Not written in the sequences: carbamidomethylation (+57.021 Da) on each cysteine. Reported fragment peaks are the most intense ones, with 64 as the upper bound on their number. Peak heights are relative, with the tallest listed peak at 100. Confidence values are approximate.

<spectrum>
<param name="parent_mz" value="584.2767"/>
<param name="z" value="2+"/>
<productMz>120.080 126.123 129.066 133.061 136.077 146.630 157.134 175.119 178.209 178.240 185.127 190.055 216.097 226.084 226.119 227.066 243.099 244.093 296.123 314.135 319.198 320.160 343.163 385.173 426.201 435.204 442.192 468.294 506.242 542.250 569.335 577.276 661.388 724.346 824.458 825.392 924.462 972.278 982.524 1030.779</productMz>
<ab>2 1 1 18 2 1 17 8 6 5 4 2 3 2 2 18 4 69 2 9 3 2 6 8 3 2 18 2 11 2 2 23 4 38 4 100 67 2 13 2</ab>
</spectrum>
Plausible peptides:
- DQVTFAAMER - 99%
Modified residues: none | Mass error: -0.1 ppm | Intensity explained: 72% | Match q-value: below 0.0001 | Stretches of unproven order: D1-Q2, M8-E9
Fragment ions: 825.392 y_7, 244.093 b_2, 924.462 y_8, 724.346 y_6, 577.276 y_5, 227.066 b_2-NH3, 506.242 y_4, 175.119 y_1, 343.163 b_3, 426.201 b_4-H2O, 216.097 a_2, 226.084 b_2-H2O, 435.204 y_3, 320.160 int. TFA, 120.080 immonium F

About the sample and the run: Organisms in this study: Spodoptera frugiperda and Trichoplusia ni. Experimental condition: strain: High Five; material: cells; extract: tryptic peptides, high pH reversed-phase prefractionated; method: MaxQuant Andromeda peak list, HCD FTMS. Proteins were cut into peptides with trypsin. Note that fragments of known charge are reported as if singly charged.